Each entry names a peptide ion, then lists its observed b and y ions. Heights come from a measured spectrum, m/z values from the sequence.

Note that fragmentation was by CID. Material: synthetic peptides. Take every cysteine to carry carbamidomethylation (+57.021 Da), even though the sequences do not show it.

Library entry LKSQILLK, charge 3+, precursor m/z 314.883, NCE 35
147.113;70 [y1]
187.144;80 [y3^2]
229.142;20 [b4^2]
242.186;50 [b2]
243.686;70 [y4^2]
260.197;140 [y2]
285.684;100 [b5^2]
342.226;50 [b6^2]
351.231;120 [y6^2]
373.281;370 [y3]
398.768;20 [b7^2]
415.279;999 [y7^2]
457.277;70 [b4]
486.365;80 [y4]
570.361;60 [b5]

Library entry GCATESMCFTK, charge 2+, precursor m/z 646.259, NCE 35
218.059;125 [b2]
248.160;94 [y2]
289.096;156 [b3]
343.654;47 [y5^2]
387.170;47 [y6^2]
390.144;156 [b4]
395.229;484 [y3]
502.215;62 [y8^2]
519.187;234 [b5]
537.733;94 [y9^2]
555.260;390 [y4]
606.219;125 [b6]
617.749;999 [y10^2]
686.300;312 [y5]
737.259;140 [b7]
773.332;812 [y6]
897.290;156 [b8]
902.375;609 [y7]
1003.422;812 [y8]
1044.358;156 [b9]
1074.459;640 [y9]
1145.406;219 [b10]

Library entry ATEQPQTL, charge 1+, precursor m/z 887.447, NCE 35
430.193;30 [b4]
458.261;999 [y4]
527.246;20 [b5]
586.320;90 [y5]
655.305;150 [b6]
715.362;30 [y6]
756.352;380 [b7]

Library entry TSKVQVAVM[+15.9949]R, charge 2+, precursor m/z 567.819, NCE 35
175.119;20 [y1]
317.182;150 [b3]
322.154;60 [y2]
357.711;40 [b7^2]
416.250;490 [b4]
421.223;130 [y3]
473.779;889 [y8^2]
492.260;420 [y4]
517.295;120 [y9^2]
544.309;130 [b5]
591.328;350 [y5]
643.377;170 [b6]
714.414;90 [b7]
719.387;999 [y6]
813.483;60 [b8]
818.455;739 [y7]
946.550;40 [y8]
960.518;30 [b9]

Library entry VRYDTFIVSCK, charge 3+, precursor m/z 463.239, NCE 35
247.126;180 [y4^2]
303.668;400 [y5^2]
307.143;20 [y2]
318.161;20 [b5^2]
377.202;280 [y6^2]
391.695;300 [b6^2]
394.175;370 [y3]
427.726;10 [y7^2]
448.237;789 [b7^2]
493.244;999 [y4]
497.771;220 [b8^2]
534.267;20 [b4]
541.287;40 [b9^2]
606.328;330 [y5]
635.315;90 [b5]
753.396;10 [y6]
782.383;460 [b6]
895.467;130 [b7]

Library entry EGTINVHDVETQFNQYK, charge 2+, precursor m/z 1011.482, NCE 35
288.119;19 [b3]
310.176;74 [y2]
401.203;19 [b4]
438.235;55 [y3]
515.246;37 [b5]
529.251;19 [y8^2]
552.278;278 [y4]
578.785;19 [y9^2]
598.283;74 [b11^2]
614.314;37 [b6]
662.312;55 [b12^2]
699.346;278 [y5]
704.828;111 [y11^2]
735.847;55 [b13^2]
751.373;259 [b7]
754.362;55 [y12^2]
792.868;92 [b14^2]
811.384;278 [y13^2]
827.405;130 [y6]
856.897;111 [b15^2]
866.400;148 [b8]
867.926;111 [y14^2]
918.450;351 [y15^2]
928.452;592 [y7]
938.429;222 [b16^2]
946.961;240 [y16^2]
965.469;500 [b9]
1057.495;389 [y8]
1094.511;259 [b10]
1156.563;389 [y9]
1195.559;130 [b11]
1271.590;426 [y10]
1323.618;148 [b12]
1408.649;999 [y11]
1470.686;130 [b13]
1507.718;185 [y12]
1584.729;92 [b14]
1621.760;111 [y13]
1712.787;111 [b15]
1875.851;37 [b16]

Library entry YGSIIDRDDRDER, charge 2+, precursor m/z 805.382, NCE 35
304.162;833 [y2]
419.188;166 [y3]
481.226;333 [y7^2]
575.290;333 [y4]
649.319;166 [b6]
690.317;583 [y5]
718.326;583 [b12^2]
920.447;999 [b8]
961.445;166 [y7]
1035.474;666 [b9]
1191.575;166 [b10]
1306.602;916 [b11]
1435.645;166 [b12]

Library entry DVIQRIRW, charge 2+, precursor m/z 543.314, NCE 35
215.103;53 [b2]
361.198;18 [y2]
436.267;35 [y6^2]
441.269;140 [b7^2]
474.282;53 [y3]
485.801;999 [y7^2]
612.346;53 [b5]
725.430;53 [b6]

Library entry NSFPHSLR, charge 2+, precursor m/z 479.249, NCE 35
175.119;20 [y1]
202.082;70 [b2]
256.651;100 [y4^2]
288.203;10 [y2]
305.177;110 [y5^2]
349.151;310 [b3]
375.235;60 [y3]
378.711;270 [y6^2]
422.227;120 [y7^2]
446.203;10 [b4]
512.294;40 [y4]
583.262;30 [b5]
609.347;999 [y5]
756.415;130 [y6]
783.378;10 [b7]

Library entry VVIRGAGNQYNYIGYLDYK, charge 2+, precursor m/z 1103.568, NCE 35
310.176;110 [y2]
425.203;190 [y3]
468.329;80 [b4]
525.351;30 [b5]
538.287;200 [y4]
586.812;50 [b11^2]
596.388;70 [b6]
653.409;40 [b7]
668.344;170 [b12^2]
701.350;130 [y5]
720.346;10 [y11^2]
724.886;20 [b13^2]
753.397;50 [b14^2]
758.372;719 [y6]
767.452;90 [b8]
777.367;20 [y12^2]
834.928;50 [b15^2]
841.396;10 [y14^2]
869.907;20 [y15^2]
871.456;270 [y7]
891.470;10 [b16^2]
895.511;190 [b9]
947.958;20 [y16^2]
948.984;60 [b17^2]
1004.500;140 [y17^2]
1030.515;120 [b18^2]
1034.519;200 [y8]
1054.034;10 [y18^2]
1058.574;280 [b10]
1148.562;130 [y9]
1172.617;330 [b11]
1311.626;90 [y10]
1335.680;430 [b12]
1439.684;30 [y11]
1448.765;999 [b13]
1505.786;250 [b14]
1553.727;20 [y12]
1610.749;50 [y13]
1668.849;290 [b15]
1681.786;20 [y14]
1738.807;60 [y15]
1781.933;250 [b16]
1896.960;929 [b17]

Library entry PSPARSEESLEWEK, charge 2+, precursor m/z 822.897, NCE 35
276.155;60 [y2]
353.182;10 [b4]
363.182;30 [b7^2]
427.704;40 [b8^2]
460.722;20 [y7^2]
462.235;400 [y3]
471.220;50 [b9^2]
509.283;90 [b5]
525.243;30 [y8^2]
527.762;40 [b10^2]
568.759;20 [y9^2]
591.277;160 [y4]
592.283;170 [b11^2]
596.315;50 [b6]
682.328;20 [y11^2]
685.323;150 [b12^2]
704.361;140 [y5]
725.358;210 [b7]
730.854;629 [y12^2]
749.844;480 [b13^2]
774.370;180 [y13^2]
791.393;500 [y6]
854.400;330 [b8]
920.436;160 [y7]
941.432;60 [b9]
1049.479;30 [y8]
1054.516;290 [b10]
1136.511;160 [y9]
1183.559;999 [b11]
1292.612;30 [y10]
1369.638;300 [b12]
1460.702;40 [y12]
1498.681;260 [b13]

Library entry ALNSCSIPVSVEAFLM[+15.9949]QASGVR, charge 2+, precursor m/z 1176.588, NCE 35
418.241;20 [y4]
489.278;20 [y5]
617.337;30 [y6]
633.266;20 [b6]
746.350;80 [b7]
764.372;60 [y7]
877.456;80 [y8]
942.471;50 [b9]
1024.524;80 [y9]
1027.506;20 [y19^2]
1029.503;10 [b10]
1084.527;30 [y20^2]
1095.562;90 [y10]
1128.572;30 [b11]
1141.069;10 [y21^2]
1224.604;150 [y11]
1257.614;10 [b12]
1323.673;50 [y12]
1328.651;10 [b13]
1410.705;200 [y13]
1475.720;20 [b14]
1509.773;20 [y14]
1588.804;30 [b15]
1606.826;999 [y15]
1719.910;30 [y16]
1806.942;20 [y17]
1863.898;10 [b17]
1934.935;10 [b18]

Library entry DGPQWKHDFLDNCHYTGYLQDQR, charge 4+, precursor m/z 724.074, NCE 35
303.178;689 [y2]
330.177;69 [y5^2]
398.167;34 [b4]
418.204;103 [y3]
425.204;103 [b7^2]
482.717;241 [b8^2]
538.565;34 [b13^3]
546.263;482 [y4]
556.251;241 [b9^2]
557.239;69 [y13^3]
572.275;69 [y9^2]
584.246;413 [b5]
594.934;34 [y14^3]
612.793;344 [b10^2]
638.606;482 [b15^3]
640.805;69 [y10^2]
643.956;34 [y15^3]
659.347;310 [y5]
670.307;310 [b11^2]
672.288;310 [b16^3]
682.299;69 [y16^3]
691.295;861 [b17^3]
712.341;172 [b6]
745.650;241 [b18^3]
770.683;69 [y18^3]
777.841;241 [y12^2]
783.344;138 [b19^3]
807.344;103 [b13^2]
822.410;172 [y6]
826.031;551 [b20^3]
832.710;207 [y19^3]
835.355;448 [y13^2]
864.373;999 [b21^3]
875.873;448 [b14^2]
879.432;482 [y7]
891.897;344 [y14^2]
907.747;138 [y21^3]
957.405;138 [b15^2]
964.427;69 [b8]
965.431;344 [y15^2]
980.480;551 [y8]
1007.929;69 [b16^2]
1022.945;207 [y16^2]
1036.439;103 [b17^2]
1091.474;69 [y17^2]
1117.971;344 [b18^2]
1143.543;138 [y9]
1174.513;172 [b19^2]